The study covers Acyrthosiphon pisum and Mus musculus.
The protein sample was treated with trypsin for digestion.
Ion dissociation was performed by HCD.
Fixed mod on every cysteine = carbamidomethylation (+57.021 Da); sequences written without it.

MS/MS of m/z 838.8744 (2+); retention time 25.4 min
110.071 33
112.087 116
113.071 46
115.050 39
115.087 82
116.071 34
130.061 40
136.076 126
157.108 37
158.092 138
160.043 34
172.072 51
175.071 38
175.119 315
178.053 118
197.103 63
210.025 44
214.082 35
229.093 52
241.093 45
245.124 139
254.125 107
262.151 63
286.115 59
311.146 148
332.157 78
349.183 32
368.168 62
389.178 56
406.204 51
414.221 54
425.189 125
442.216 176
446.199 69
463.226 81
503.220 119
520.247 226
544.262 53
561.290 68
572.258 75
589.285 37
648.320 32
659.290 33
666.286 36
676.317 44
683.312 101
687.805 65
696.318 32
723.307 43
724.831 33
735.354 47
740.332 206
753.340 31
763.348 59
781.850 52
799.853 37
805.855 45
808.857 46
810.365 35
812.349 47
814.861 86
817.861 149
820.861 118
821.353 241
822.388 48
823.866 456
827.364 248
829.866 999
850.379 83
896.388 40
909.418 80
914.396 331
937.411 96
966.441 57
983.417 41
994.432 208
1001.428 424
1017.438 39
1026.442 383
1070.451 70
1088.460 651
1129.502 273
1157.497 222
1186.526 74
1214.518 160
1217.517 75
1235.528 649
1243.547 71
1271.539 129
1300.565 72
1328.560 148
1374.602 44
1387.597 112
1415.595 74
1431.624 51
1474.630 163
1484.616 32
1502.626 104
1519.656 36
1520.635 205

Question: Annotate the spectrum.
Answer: 175.12 = y1+ +R | 262.15 = y2+ +S | 349.18 = y3+ +S | 406.20 = y4+ +G | 463.23 = y5+ +G | 520.25 = y6+ +G | 683.31 = y7+ +Y | 740.33 = y8+ +G | 827.36 = y9+ +S | 914.40 = y10+ +S | 1001.43 = y11+ +S | 1088.46 = y12+ +S | 1235.53 = y13+ +F | 696.32 = y14++ +R | 724.83 = y15++ +G | 753.34 = y16++ +G | 781.85 = y17++ +G | 810.37 = y18++ +G | 115.05 = b2+ +GG | 172.07 = b3+ +G | 229.09 = b4+ +G | 286.12 = b5+ +G | 442.22 = b6+ +R | 589.29 = b7+ +F | 676.32 = b8+ +S | 763.35 = b9+ +S | 850.38 = b10+ +S | 937.41 = b11+ +S | 994.43 = b12+ +G | 1157.50 = b13+ +Y | 1214.52 = b14+ +G | 1271.54 = b15+ +G | 1328.56 = b16+ +G | 1415.60 = b17+ +S | 1502.63 = b18+ +S | 157.11 = y1-H2O+ | 158.09 = y1-NH3+ | 245.12 = y2-NH3+ | 332.16 = y3-NH3+ | 389.18 = y4-NH3+ | 446.20 = y5-NH3+ | 503.22 = y6-NH3+ | 666.29 = y7-NH3+ | 723.31 = y8-NH3+ | 896.39 = y10-H2O+ | 983.42 = y11-H2O+ | 1070.45 = y12-H2O+ | 1217.52 = y13-H2O+ | 1374.60 = y14-NH3+ | 687.81 = y14-NH3++ | 1431.62 = y15-NH3+ | 425.19 = b6-NH3+ | 572.26 = b7-NH3+ | 659.29 = b8-NH3+ | 1484.62 = b18-H2O+ | 414.22 = a6+ | 561.29 = a7+ | 648.32 = a8+ | 735.35 = a9+ | 822.39 = a10+ | 909.42 = a11+ | 966.44 = a12+ | 1129.50 = a13+ | 1186.53 = a14+ | 1243.55 = a15+ | 1300.57 = a16+ | 1387.60 = a17+ | 1474.63 = a18+ | 829.87 = prec-H2O++ | 175.07 = int SS | 112.09 = imm(R-NH3) | 136.08 = imm(Y)

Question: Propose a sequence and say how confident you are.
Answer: GGGGGRFSSSSGYGGGSSR
Estimated confidence: very high

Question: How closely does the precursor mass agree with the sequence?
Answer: +2.6 ppm, based on a calculated m/z of 838.8722.

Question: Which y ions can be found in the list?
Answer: y1, y2, y3, y4, y5, y6, y7, y8, y9, y10, y11, y12, y13, y14, y15, y16, y17 and y18.

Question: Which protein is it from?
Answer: Keratin, type I cytoskeletal 9 (KRT9, P35527, Homo sapiens), residues 41 to 59.